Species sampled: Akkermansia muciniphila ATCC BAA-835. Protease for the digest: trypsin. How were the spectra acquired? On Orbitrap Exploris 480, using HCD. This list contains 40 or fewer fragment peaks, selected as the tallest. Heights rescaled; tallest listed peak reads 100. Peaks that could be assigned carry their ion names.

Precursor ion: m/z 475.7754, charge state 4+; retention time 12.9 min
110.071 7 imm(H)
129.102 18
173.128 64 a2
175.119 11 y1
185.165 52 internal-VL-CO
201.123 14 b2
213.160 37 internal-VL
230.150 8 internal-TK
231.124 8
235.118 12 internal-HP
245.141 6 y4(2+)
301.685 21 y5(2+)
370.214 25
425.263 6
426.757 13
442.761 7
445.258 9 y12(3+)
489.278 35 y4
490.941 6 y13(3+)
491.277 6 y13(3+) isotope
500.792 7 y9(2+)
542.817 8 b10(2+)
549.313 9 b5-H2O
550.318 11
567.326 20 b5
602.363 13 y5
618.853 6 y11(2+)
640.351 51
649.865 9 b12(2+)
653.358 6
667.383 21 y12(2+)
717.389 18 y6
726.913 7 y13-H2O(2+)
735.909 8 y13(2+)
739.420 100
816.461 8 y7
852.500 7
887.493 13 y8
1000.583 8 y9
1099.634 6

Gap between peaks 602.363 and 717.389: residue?
Measured gap 115.026 versus residue mass 115.027: a match to aspartate (D).

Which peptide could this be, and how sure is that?
#1 TVTKHPHVLAVDLGKER [very strong, 99%]

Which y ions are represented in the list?
y1, y4, y5, y6, y7, y8, y9, y11, y12 and y13.

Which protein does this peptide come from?
beta-galactosidase (Amuc_0824, B2UQC2), residues 1161 to 1177.